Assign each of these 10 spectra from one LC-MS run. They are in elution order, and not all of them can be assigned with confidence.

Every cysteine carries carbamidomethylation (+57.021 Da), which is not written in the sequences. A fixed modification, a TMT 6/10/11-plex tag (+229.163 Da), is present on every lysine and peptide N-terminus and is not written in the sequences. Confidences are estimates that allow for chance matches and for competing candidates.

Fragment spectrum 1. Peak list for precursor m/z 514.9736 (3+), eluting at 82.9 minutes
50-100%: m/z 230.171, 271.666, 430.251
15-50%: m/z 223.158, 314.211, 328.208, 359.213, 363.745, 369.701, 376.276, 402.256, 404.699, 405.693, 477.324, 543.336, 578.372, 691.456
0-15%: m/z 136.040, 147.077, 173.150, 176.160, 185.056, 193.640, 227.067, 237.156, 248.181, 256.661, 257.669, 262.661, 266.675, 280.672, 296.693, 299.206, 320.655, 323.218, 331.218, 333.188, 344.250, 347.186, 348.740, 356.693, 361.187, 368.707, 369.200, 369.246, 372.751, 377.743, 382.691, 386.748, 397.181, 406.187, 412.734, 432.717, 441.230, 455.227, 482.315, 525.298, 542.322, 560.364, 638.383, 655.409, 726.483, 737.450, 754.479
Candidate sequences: {"RSS[Phospho]LVITTK": "good", "RS[Phospho]SLVITTK": "speculative"}
Theoretical neutral mass: 1541.8948 Da
Neutral mass: 1541.899 Da
Marked peaks under the best match: 193.640 is b1++, 230.171 is tag ion, 237.156 is b2++, 271.666 is b3-H3PO4++, 320.655 is b3++, 328.208 is b4-H3PO4++, 376.276 is y1, 377.743 is b5-H3PO4++, 477.324 is y2, 482.315 is parent-H3PO4+++, 542.322 is b3-H3PO4, 560.364 is y3-H2O, 578.372 is y3, 655.409 is b4-H3PO4, 691.456 is y4, 754.479 is b5-H3PO4

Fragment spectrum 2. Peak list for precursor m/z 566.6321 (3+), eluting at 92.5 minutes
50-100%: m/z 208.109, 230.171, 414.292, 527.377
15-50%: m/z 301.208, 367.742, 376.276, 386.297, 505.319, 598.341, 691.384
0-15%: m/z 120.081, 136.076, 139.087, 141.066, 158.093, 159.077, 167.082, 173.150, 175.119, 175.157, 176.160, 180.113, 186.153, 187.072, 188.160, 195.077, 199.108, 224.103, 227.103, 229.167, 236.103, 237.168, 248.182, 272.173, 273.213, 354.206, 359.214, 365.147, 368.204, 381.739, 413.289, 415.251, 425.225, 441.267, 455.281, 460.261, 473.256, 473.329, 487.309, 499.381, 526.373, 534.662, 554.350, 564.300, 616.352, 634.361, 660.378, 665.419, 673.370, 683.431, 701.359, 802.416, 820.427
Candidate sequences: {"ALLSS[Phospho]PEGEEK": "fair", "ALLS[Phospho]SPEGEEK": "speculative"}
Protein match: E3 ubiquitin-protein ligase MYCBP2 (Mycbp2, Q7TPH6)
Neutral mass: 1696.874 Da
Marked peaks under the best match: 159.077 is int EG-CO, 187.072 is int EG, 199.108 is int PE-CO, 227.103 is int PE, 230.171 is tag ion, 273.213 is a1, 301.208 is b1, 376.276 is y1, 386.297 is a2, 414.292 is b2, 487.309 is y2-H2O, 499.381 is a3, 505.319 is y2, 527.377 is b3, 616.352 is y3-H2O, 634.361 is y3, 673.370 is y4-H2O, 683.431 is b5-H3PO4, 691.384 is y4, 802.416 is y5-H2O, 820.427 is y5

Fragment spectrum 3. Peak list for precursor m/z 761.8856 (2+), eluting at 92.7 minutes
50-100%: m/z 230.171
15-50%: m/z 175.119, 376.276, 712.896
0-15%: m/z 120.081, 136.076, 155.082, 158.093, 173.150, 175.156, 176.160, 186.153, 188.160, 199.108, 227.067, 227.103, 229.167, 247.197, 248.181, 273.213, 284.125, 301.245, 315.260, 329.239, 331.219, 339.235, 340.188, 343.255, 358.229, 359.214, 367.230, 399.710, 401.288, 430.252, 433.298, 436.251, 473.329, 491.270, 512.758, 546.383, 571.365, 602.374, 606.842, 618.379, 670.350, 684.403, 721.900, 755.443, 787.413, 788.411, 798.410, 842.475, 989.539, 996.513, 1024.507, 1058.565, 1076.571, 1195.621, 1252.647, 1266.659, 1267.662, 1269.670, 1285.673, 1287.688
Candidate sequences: {"HS[Phospho]FSAGPELLR": "firm"}
Theoretical neutral mass: 1521.7544 Da
Protein match: Brefeldin A-inhibited guanine nucleotide-exchange protein 3 (Arfgef3, Q3UGY8)
Neutral mass: 1521.757 Da
Marked peaks: 120.081 is imm. F, 158.093 is y1-NH3, 175.119 is y1, 230.171 is tag ion, 284.125 is int GPE, 339.235 is a1, 340.188 is int PEL, 367.230 is b1, 399.710 is b6-H3PO4++, 401.288 is y3, 436.251 is b2-H3PO4, 512.758 is b8-H3PO4++, 670.350 is b4-H3PO4, 684.403 is y6, 712.896 is parent-H3PO4++, 755.443 is y7, 798.410 is b6-H3PO4, 842.475 is y8, 989.539 is y9, 1024.507 is b8-H3PO4, 1058.565 is y10-H3PO4

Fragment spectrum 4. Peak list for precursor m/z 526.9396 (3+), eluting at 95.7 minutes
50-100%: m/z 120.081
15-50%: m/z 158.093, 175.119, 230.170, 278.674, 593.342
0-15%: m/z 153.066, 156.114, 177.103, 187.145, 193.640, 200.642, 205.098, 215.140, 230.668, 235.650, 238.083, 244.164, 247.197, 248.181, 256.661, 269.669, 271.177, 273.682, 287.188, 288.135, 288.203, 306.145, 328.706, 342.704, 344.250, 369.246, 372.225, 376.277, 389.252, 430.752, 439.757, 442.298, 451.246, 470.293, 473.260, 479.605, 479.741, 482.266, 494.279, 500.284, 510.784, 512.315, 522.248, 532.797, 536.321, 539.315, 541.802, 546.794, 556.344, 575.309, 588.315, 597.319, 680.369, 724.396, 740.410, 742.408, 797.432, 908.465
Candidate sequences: {"RTS[Phospho]QGFGFTLR": "good"}
Theoretical neutral mass: 1577.7918 Da
Protein match: Rho GTPase-activating protein 21 (Arhgap21, Q6DFV3)
Neutral mass: 1577.797 Da
Marked peaks: 120.081 is imm. F, 158.093 is y1-NH3, 175.119 is y1, 177.103 is int GF-CO, 187.145 is int TL-CO, 193.640 is b1++, 205.098 is int GF, 215.140 is int TL, 230.170 is tag ion, 235.650 is b2-NH3++, 244.164 is b2++, 271.177 is y2-NH3, 278.674 is b3-H3PO4++, 288.135 is int GFT-H2O, 288.203 is y2, 306.145 is int GFT, 342.704 is b4-H3PO4++, 372.225 is y3-NH3, 389.252 is y3, 470.293 is b2-NH3, 473.260 is b7-H3PO4++, 494.279 is parent-H3PO4+++, 522.248 is b7++, 536.321 is y4, 546.794 is b8-H3PO4++, 556.344 is b3-H3PO4, 593.342 is y5, 597.319 is b9-H3PO4++, 740.410 is y6, 797.432 is y7, 908.465 is y8-NH3

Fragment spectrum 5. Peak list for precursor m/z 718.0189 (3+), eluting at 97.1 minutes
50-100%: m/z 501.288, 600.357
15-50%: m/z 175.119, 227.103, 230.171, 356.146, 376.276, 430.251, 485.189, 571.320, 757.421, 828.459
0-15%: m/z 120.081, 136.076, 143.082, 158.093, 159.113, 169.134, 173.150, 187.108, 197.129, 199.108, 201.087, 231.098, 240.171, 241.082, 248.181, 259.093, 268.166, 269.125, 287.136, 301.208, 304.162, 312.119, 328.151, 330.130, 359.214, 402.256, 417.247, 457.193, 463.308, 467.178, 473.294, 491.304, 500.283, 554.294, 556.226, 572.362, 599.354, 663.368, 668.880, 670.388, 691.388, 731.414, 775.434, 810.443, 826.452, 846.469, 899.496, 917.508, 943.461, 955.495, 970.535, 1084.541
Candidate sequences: {"AEAVPEEEAAASVAT[Phospho]LER": "firm"}
Theoretical neutral mass: 2151.0299 Da
Protein match: Neurabin-2 (Ppp1r9b, Q6R891)
Neutral mass: 2151.035 Da
Marked peaks: 143.082 is int AA, 158.093 is y1-NH3, 159.113 is int SV-CO, 169.134 is int VP-CO, 175.119 is y1, 187.108 is int SV, 197.129 is int VP, 199.108 is int PE-CO, 201.087 is int EA, 227.103 is int PE, 230.171 is tag ion, 231.098 is int EE-CO, 241.082 is int EE-H2O, 259.093 is int EE, 268.166 is int AVP, 287.136 is y2-NH3, 301.208 is b1, 304.162 is y2, 312.119 is int EEA-H2O, 330.130 is int EEA, 356.146 is int PEE, 402.256 is a2, 417.247 is y3, 430.251 is b2, 473.294 is a3, 485.189 is int PEEE, 500.283 is y4-H3PO4, 501.288 is b3, 556.226 is int PEEEA, 571.320 is y5-H3PO4, 572.362 is a4, 600.357 is b4, 670.388 is y6-H3PO4, 757.421 is y7-H3PO4, 826.452 is b6, 828.459 is y8-H3PO4, 899.496 is y9-H3PO4, 955.495 is b7, 970.535 is y10-H3PO4, 1084.541 is b8

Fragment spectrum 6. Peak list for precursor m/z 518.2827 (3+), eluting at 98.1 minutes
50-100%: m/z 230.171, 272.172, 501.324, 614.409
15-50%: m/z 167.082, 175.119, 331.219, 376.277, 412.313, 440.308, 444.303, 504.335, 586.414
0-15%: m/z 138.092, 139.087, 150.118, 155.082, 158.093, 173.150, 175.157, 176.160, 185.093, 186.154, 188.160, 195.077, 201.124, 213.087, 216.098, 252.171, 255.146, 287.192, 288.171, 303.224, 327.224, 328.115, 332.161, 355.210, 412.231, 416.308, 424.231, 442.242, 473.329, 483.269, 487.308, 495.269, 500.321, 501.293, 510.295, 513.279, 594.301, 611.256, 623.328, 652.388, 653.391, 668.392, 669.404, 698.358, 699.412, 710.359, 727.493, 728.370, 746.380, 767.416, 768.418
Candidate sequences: {"TLGIISQAST[Phospho]PR": "good"}
Theoretical neutral mass: 1551.8225 Da
Protein match: Dematin (Dmtn, Q9WV69)
Neutral mass: 1551.826 Da
Marked peaks: 158.093 is y1-NH3, 175.119 is y1, 201.124 is int IS, 216.098 is int SQ, 230.171 is tag ion, 255.146 is y2-NH3, 272.172 is y2, 303.224 is a1, 331.219 is b1, 355.210 is y3-H3PO4, 416.308 is a2, 442.242 is y4-H3PO4, 444.303 is b2, 473.329 is a3, 501.324 is b3, 513.279 is y5-H3PO4, 586.414 is a4, 611.256 is y5, 614.409 is b4, 727.493 is b5, 728.370 is y7-H3PO4

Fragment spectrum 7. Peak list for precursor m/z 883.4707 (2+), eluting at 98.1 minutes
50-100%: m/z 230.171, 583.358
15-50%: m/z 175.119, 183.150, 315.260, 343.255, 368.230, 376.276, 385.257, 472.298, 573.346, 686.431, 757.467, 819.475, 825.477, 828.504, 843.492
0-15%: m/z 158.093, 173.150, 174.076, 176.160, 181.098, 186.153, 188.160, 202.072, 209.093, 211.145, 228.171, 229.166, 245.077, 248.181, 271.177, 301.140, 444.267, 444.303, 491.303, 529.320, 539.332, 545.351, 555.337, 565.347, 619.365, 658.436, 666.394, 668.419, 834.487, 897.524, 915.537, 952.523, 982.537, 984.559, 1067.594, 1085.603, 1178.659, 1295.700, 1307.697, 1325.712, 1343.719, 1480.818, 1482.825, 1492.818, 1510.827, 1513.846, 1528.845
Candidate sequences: {"IETIAASST[Phospho]PTPIR": "good"}
Theoretical neutral mass: 1764.9226 Da
Protein match: Arf-GAP with GTPase, ANK repeat and PH domain-containing protein 3 (Agap3, Q8VHH5)
Neutral mass: 1764.927 Da
Marked peaks: 158.093 is y1-NH3, 175.119 is y1, 183.150 is int PI-CO, 211.145 is int PI, 230.171 is tag ion, 271.177 is y2-NH3, 315.260 is a1, 343.255 is b1, 368.230 is y3-NH3, 385.257 is y3, 444.303 is a2, 472.298 is b2, 545.351 is a3, 555.337 is b3-H2O, 565.347 is y5-H2O, 573.346 is b3, 583.358 is y5, 658.436 is a4, 666.394 is y6-H3PO4, 668.419 is b4-H2O, 686.431 is b4, 757.467 is b5, 828.504 is b6, 834.487 is parent-H3PO4++, 897.524 is b7-H2O, 915.537 is b7, 982.537 is y10-H3PO4, 984.559 is b8-H2O, 1085.603 is b9-H3PO4, 1325.712 is y13-H3PO4

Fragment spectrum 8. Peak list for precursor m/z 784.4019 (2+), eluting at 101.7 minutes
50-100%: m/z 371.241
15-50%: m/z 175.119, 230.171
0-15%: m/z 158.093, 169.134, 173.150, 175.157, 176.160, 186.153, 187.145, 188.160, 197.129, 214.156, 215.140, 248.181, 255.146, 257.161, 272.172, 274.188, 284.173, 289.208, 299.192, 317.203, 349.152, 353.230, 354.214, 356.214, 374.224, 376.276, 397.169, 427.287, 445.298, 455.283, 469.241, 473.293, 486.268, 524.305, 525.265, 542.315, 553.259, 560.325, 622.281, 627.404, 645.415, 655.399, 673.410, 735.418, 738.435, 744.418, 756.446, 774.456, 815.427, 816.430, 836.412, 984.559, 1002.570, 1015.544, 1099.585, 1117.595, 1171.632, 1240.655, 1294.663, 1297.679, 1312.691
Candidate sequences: {"S[Phospho]GVSITIDDPVR": "firm"}
Theoretical neutral mass: 1566.7857 Da
Protein match: Apoptotic chromatin condensation inducer in the nucleus (Acin1, Q9JIX8)
Neutral mass: 1566.789 Da
Marked peaks: 158.093 is y1-NH3, 169.134 is int PV-CO, 175.119 is y1, 187.145 is int IT-CO, 197.129 is int PV, 215.140 is int IT, 230.171 is tag ion, 257.161 is y2-NH3, 274.188 is y2, 353.230 is y3-H2O, 354.214 is y3-NH3, 356.214 is b2-H3PO4, 371.241 is y3, 397.169 is b1, 455.283 is b3-H3PO4, 469.241 is y4-NH3, 486.268 is y4, 525.265 is a3, 542.315 is b4-H3PO4, 553.259 is b3, 622.281 is b4-H2O, 655.399 is b5-H3PO4, 735.418 is parent-H3PO4++, 756.446 is b6-H3PO4, 815.427 is y7, 836.412 is b6-H2O, 984.559 is b8-H3PO4, 1015.544 is y9, 1099.585 is b9-H3PO4, 1171.632 is y11

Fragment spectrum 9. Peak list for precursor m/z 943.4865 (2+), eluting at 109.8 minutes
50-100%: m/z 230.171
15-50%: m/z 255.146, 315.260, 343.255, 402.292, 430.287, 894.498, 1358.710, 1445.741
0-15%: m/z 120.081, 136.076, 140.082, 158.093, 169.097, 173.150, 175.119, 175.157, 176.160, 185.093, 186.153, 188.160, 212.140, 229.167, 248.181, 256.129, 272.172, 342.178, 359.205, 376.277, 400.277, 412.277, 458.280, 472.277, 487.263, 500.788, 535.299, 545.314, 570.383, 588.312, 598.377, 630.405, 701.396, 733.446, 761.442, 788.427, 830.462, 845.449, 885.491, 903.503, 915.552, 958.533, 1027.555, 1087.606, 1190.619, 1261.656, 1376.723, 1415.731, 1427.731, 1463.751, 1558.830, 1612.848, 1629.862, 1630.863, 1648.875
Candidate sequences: {"LSPAYS[Phospho]LGSLTGASPR": "firm"}
Theoretical neutral mass: 1884.9549 Da
Protein match: Pleckstrin homology-like domain family B member 1 (Phldb1, Q6PDH0)
Neutral mass: 1884.958 Da
Marked peaks: 136.076 is imm. Y, 158.093 is y1-NH3, 169.097 is int PA, 175.119 is y1, 185.093 is int SP, 230.171 is tag ion, 255.146 is y2-NH3, 256.129 is int SPA, 272.172 is y2, 315.260 is a1, 342.178 is y3-NH3, 343.255 is b1, 359.205 is y3, 402.292 is a2, 412.277 is b2-H2O, 430.287 is b2, 487.263 is y5, 570.383 is a4, 588.312 is y6, 598.377 is b4, 701.396 is y7, 733.446 is a5, 761.442 is b5, 788.427 is y8, 830.462 is b6-H3PO4, 845.449 is y9, 894.498 is parent-H3PO4++, 958.533 is y10, 1027.555 is y11-H3PO4, 1087.606 is b9-H3PO4, 1190.619 is y12-H3PO4, 1261.656 is y13-H3PO4, 1358.710 is y14-H3PO4, 1445.741 is y15-H3PO4

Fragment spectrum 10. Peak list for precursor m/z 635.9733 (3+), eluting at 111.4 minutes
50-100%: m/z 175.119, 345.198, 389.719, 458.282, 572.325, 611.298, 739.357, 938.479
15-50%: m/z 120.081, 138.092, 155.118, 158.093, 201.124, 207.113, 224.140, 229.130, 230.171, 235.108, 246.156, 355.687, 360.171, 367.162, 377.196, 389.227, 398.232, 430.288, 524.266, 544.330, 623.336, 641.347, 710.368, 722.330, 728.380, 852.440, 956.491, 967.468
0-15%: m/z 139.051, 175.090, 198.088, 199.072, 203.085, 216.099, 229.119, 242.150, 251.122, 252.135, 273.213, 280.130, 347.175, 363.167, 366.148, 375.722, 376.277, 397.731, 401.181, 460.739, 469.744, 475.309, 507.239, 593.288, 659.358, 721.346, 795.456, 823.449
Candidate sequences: {"DLNSS[Phospho]IDLQSFMAR": "good", "DLNS[Phospho]SIDLQSFMAR": "speculative"}
Theoretical neutral mass: 1904.8906 Da
Protein match: Ras/Rap GTPase-activating protein SynGAP (Syngap1, F6SEU4)
Neutral mass: 1904.898 Da
Marked peaks under the best match: 120.081 is imm. F, 158.093 is y1-NH3, 175.090 is int MA-CO, 175.119 is y1, 198.088 is int QS-H2O, 201.124 is int ID-CO, 203.085 is int MA, 207.113 is int SF-CO, 216.099 is int QS, 229.119 is int ID, 229.130 is y2-NH3, 230.171 is tag ion, 235.108 is int SF, 242.150 is int LQ, 246.156 is y2, 345.198 is b1, 360.171 is y3-NH3, 363.167 is int QSF, 366.148 is int SFM, 377.196 is y3, 430.288 is a2, 458.282 is b2, 507.239 is y4-NH3, 524.266 is y4, 544.330 is a3, 572.325 is b3, 593.288 is y5-H2O, 611.298 is y5, 641.347 is b4-H2O, 659.358 is b4, 721.346 is y6-H2O, 722.330 is y6-NH3, 728.380 is b5-H3PO4, 739.357 is y6, 852.440 is y7, 956.491 is b7-H3PO4, 967.468 is y8

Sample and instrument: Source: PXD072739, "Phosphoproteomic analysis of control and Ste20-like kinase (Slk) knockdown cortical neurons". The sample originates from Mus musculus. Recorded for this sample: material: cultured cortical neurons; time: 14-15 days in vitro; medium: Basal Medium Eagle with B-27, FBS, glucose, L-glutamine; extract: phosphopeptide enrichment; mixed conditions: control vector (channels 126-128C) and Slk knockdown shRNA (channels 129N-131). The sample was digested using trypsin. Spectra were acquired by HCD fragmentation; the instrument was Q Exactive.